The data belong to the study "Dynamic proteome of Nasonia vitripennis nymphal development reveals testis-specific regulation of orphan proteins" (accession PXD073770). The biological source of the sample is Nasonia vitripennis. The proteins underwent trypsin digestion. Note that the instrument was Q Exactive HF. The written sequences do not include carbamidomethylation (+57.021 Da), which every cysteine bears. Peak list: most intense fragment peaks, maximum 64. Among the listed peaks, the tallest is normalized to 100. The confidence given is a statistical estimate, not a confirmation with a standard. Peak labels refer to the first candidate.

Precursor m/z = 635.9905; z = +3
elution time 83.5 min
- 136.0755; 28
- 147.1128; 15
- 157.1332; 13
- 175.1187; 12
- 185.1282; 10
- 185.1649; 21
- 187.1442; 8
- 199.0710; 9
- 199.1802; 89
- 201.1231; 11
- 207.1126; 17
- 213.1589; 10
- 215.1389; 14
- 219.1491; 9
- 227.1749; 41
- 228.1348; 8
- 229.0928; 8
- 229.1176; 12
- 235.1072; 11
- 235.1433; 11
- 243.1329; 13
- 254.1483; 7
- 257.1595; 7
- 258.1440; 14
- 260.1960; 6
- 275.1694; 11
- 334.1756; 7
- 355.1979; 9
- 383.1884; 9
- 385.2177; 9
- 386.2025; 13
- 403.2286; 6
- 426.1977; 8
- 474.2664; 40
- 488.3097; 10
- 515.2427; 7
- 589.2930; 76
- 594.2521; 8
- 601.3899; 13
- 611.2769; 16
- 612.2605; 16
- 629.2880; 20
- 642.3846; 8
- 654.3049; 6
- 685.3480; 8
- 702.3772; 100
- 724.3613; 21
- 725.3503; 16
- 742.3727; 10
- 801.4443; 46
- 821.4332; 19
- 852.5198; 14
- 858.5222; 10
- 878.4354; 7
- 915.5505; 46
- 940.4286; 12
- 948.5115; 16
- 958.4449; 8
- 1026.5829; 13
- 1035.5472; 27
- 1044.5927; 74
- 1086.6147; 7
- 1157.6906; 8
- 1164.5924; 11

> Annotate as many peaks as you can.
y1 +K 147.11
y2 +Q 275.17
y3 +Q 403.23
y4 +A 474.27
y5 +D 589.29
y6 +I 702.38
y7 +V 801.44
y8 +F 948.51
y9 +S 1035.55
y10 +E 1164.59
b5 515.24
b6 +N 629.29
b7 +L 742.37
b9 +ES 958.44
y2-H2O 257.16
y2-NH3 258.14
y3-H2O 385.22
y3-NH3 386.20
y6-NH3 685.35
b2-H2O 199.07
b4-H2O 383.19
b6-H2O 611.28
b6-NH3 612.26
b7-H2O 724.36
b7-NH3 725.35
b9-H2O 940.43
AL-CO internal 157.13
AL internal 185.13
VI-CO internal 185.16
ID-CO internal 201.12
SF-CO internal 207.11
VI internal 213.16
LE-CO internal 215.14
LN internal 228.13
NN internal 229.09
ID internal 229.12
SF internal 235.11
LE internal 243.13
SFV internal 334.18

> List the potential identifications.
1. ESALNNLESFVIDAQQK, probability 99%
Apparently also in the isolation window: LLEGGSLLDIIK, charge 2, m/z 635.88; its peaks: b2 227.17, y2 260.20, y4 488.31, y5 601.39, y8 858.52, y9 915.55, y10 1044.59